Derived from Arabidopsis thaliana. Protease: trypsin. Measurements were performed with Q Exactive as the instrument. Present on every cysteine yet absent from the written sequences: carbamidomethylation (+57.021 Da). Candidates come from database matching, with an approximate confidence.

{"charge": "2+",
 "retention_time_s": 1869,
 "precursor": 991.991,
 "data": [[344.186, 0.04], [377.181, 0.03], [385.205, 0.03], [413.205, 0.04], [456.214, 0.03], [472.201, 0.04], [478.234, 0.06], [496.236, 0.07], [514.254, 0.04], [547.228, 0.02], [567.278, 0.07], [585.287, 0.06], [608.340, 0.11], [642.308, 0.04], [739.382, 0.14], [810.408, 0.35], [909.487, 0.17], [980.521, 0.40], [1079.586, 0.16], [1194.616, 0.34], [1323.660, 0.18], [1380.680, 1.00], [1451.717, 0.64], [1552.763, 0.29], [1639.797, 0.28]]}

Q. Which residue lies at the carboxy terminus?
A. K, lysine.

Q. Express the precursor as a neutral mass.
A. 1981.967 Da [(m/z − 1.00728) × 2].

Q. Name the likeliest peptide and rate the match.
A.
- ELTSTAGEDVAVAMNTFVK, 99%

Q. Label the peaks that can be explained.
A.
y13: 1380.680
y14: 1451.717
y9: 980.521
y11: 1194.616
y15: 1552.763
y16: 1639.797
y12: 1323.660
y8: 909.487
y10: 1079.586
y6: 739.382
y5: 608.340
b6-18: 585.287
b5-18: 514.254
b7-18: 642.308
b4-18: 413.205
DVAV internal: 385.205

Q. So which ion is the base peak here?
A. It is y13 at m/z 1380.680: the last 13 residues (GEDVAVAMNTFVK), charge 1+.

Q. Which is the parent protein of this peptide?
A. At1g63610 (F24D7.19, Q9CAC8), residues 257 to 275 (not unique: other genes encoding it, 2).

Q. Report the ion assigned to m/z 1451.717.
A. The peak at m/z 1451.717 is the ion y14, which here means the last 14 residues (AGEDVAVAMNTFVK), charge 1+.

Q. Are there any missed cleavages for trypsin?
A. Count: 0.